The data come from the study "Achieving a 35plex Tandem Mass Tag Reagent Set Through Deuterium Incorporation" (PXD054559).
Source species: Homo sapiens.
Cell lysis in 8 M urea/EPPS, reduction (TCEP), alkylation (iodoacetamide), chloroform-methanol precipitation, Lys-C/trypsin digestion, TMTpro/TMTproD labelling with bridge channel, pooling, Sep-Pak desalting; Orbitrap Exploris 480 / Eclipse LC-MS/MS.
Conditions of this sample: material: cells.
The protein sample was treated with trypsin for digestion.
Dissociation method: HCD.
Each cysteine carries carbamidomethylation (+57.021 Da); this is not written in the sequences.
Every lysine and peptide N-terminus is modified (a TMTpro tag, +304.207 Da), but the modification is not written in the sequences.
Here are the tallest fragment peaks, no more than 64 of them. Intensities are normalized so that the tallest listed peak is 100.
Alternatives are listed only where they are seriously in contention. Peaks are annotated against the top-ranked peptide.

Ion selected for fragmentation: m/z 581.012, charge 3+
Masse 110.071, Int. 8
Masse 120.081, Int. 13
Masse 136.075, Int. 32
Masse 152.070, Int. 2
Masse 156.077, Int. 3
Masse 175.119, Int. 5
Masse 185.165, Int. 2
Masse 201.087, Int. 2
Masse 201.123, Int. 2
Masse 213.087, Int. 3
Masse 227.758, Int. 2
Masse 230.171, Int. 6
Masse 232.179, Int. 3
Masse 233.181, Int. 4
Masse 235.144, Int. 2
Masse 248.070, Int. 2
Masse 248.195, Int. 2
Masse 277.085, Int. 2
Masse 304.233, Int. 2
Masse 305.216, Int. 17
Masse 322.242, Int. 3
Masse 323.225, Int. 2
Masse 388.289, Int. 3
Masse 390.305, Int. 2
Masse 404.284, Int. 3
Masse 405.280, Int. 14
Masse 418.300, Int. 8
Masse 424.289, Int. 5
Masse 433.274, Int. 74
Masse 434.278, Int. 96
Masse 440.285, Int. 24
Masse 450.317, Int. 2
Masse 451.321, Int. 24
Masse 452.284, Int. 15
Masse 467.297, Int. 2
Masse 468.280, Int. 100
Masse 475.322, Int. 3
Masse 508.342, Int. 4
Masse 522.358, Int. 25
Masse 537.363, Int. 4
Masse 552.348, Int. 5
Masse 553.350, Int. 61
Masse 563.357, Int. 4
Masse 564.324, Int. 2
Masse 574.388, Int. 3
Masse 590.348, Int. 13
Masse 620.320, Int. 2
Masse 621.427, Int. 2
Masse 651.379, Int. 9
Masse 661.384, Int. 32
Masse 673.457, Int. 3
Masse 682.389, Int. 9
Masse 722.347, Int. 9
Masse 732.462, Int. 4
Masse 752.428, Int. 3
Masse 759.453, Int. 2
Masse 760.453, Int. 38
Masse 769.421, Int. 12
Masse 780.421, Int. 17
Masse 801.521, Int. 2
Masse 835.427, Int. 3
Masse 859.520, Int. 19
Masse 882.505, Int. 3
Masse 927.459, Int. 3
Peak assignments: 451.321 [y1 +K]; 522.358 [y2 +A]; 682.389 [y3 +C]; 769.421 [y4 +S]; 882.505 [y5 +I]; 418.300 [b1 +I]; 475.322 [b2 +G]; 590.348 [b3 +D]; 661.384 [b4 +A]; 760.453 [b5 +V]; 859.520 [b6 +V]; 390.305 [a1]; 732.462 [a5]; 305.216 [intact tag]
Matches:
  IGDAVVISCAK [99%]
Formula: C64[13C]14H135N15[15N]4O22S; Backbone bonds with an ion: 10 of 10; Source protein: Proliferating cell nuclear antigen (PCNA, P12004); Species: Homo sapiens; Neutral mass: 1740.014 Da